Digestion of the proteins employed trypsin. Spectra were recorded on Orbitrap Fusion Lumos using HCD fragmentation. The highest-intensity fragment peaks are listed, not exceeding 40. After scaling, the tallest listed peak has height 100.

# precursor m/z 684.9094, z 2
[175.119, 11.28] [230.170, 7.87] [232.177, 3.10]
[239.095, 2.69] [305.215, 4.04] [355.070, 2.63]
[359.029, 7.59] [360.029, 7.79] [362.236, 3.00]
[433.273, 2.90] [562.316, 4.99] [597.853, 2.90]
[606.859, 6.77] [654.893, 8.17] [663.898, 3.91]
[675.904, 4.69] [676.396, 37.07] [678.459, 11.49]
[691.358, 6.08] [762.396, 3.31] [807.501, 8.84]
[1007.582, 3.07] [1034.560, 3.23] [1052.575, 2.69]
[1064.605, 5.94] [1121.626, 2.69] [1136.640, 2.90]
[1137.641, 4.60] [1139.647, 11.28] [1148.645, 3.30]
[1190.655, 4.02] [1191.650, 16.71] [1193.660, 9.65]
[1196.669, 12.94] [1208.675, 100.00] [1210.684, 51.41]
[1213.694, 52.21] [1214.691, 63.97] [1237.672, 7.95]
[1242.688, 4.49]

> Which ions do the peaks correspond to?
175.119: y1 +R, 678.459: y3 +AK[TMTpro], 807.501: y4 +E, 1007.582: y6 +AE, 362.236: b1 +[TMTpro]-G, 433.273: b2 +A, 562.316: b3 +E, 691.358: b4 +E, 762.396: b5 +A, 597.853: b6(2+) +K[TMTpro], 675.904: precursor-H2O(2+), 676.396: precursor-NH3(2+), 305.215: intact tag

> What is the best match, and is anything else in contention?
[TMTpro]-GAEEAK[TMTpro]R [0.99]

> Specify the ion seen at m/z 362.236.
m/z 362.236 is labelled b1, which refers to the first residue (G), charge 1+.

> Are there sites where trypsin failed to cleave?
1 (after K6).

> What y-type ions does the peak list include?
y1, y3, y4 and y6.